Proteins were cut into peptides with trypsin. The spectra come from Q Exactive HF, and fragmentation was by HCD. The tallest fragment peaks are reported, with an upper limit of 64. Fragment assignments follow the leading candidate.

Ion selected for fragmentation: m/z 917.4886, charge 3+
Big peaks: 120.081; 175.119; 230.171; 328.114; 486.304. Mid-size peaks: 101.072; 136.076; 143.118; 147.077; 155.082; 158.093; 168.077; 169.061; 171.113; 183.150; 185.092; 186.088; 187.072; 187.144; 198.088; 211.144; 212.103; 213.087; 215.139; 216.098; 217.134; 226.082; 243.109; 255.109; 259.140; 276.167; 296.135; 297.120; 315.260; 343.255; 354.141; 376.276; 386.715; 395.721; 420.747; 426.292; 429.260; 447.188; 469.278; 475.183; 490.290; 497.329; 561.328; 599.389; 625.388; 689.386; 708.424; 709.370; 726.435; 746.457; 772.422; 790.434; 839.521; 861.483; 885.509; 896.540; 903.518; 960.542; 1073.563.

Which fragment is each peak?
175.119 y1+; 276.167 y2+; 486.304 y4+; 599.389 y5+; 746.457 y6+; 861.483 y7+; 1073.563 y9+; 343.255 b1+; 490.290 b2+; 561.328 b3+; 689.386 b4+; 790.434 b5+; 903.518 b6+; 960.542 b7+; 158.093 y1-NH3+; 259.140 y2-NH3+; 469.278 y4-NH3+; 426.292 b2-CH4SO+; 497.329 b3-CH4SO+; 625.388 b4-CH4SO+; 726.435 b5-CH4SO+; 772.422 b5-H2O+; 839.521 b6-CH4SO+; 885.509 b6-H2O+; 896.540 b7-CH4SO+; 315.260 a1+; 143.118 internal IG-CO; 171.113 internal IG; 183.150 internal LP-CO; 185.092 internal PD-CO; 186.088 internal QG; 187.144 internal TI-CO; 198.088 internal SQ-H2O; 211.144 internal LP; 213.087 internal PD; 215.139 internal TI; 216.098 internal SQ; 243.109 internal GQG; 328.114 internal PDD; 475.183 internal FPDD; 101.072 imm. Q; 120.081 imm. F; 230.171 intact tag

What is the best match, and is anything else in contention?
[+229.1629]-LM[+15.9949]AQTIGSQGQGLFPDDFLPLTR
How sure: 99%
Competing matches: -

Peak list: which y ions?
y1, y2, y4, y5, y6, y7 and y9.

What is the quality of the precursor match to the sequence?
The calculated m/z is 917.4843, so the error is +4.6 ppm.